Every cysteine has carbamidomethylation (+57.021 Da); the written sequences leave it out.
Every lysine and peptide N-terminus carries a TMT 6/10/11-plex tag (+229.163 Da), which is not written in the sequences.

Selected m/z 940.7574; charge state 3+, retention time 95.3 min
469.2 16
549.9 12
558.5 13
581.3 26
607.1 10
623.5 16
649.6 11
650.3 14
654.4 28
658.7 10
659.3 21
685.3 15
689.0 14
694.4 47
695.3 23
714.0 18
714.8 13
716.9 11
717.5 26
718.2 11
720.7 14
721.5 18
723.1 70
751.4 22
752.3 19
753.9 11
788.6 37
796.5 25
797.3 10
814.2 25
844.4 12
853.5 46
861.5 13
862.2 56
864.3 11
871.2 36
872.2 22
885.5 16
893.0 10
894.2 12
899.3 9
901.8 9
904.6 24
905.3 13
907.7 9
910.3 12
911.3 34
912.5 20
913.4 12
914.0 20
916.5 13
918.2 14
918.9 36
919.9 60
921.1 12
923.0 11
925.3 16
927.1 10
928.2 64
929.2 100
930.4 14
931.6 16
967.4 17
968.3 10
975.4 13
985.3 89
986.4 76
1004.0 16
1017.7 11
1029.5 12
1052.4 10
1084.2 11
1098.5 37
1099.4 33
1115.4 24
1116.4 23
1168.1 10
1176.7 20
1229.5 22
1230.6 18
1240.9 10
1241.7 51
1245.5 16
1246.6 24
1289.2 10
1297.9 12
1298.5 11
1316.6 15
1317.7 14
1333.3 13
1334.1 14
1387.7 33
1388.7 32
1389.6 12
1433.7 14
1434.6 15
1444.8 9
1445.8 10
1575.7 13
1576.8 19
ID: GFFLGCGFNSAGMM[Oxidation]LGGGCGQELAH (prob. 95%)
Formula: C118[13C]4H183N32[15N]O36S4
Error: +0.5 ppm
Bond coverage: 18 of 24
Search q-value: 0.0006
Protein: Sarcosine dehydrogenase, mitochondrial (Sardh, Q99LB7)
Neutral mass: 2819.250 Da
Termini: one end was not made by the enzyme
Residues the ladder does not order: G1-F3, C19-Q21, L23-H25
Peak identities:
y(4): 469.2
b(3): 581.3
b(4): 694.4
b(4) 13C: 695.3
y(14)++: 717.5
b(12)++: 723.1
b(5): 751.4
b(13)++: 788.6
y(16)++: 796.5
y(7): 814.2
y(17)++: 853.5
b(14)++: 862.2
y(8): 871.2
y(8) 13C: 872.2
b(6): 911.3
b(6) 13C: 912.5
b(15)++: 918.9
y(18)++: 927.1
y(9): 928.2
b(17)++: 975.4
y(10): 985.3
b(18)++: 1004.0
y(11): 1098.5
b(8): 1115.4
b(9): 1229.5
b(9) 13C: 1230.6
b(22)++: 1240.9
y(12): 1245.5
b(10)-H2O: 1298.5
b(10): 1316.6
b(10) 13C: 1317.7
b(11): 1387.7
b(11) 13C: 1388.7
b(13): 1575.7

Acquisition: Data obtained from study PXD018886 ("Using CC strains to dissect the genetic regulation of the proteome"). Species: Mus musculus. Experimental condition: material: liver; strain: Collaborative Cross inbred strains (mixed); mixed: 10 Collaborative Cross mice of both sexes plus pooled reference channel. Enzyme used for proteolysis: trypsin. How were the spectra acquired? On Orbitrap Fusion Lumos, using CID. Fragment tolerance: 0.5 m/z.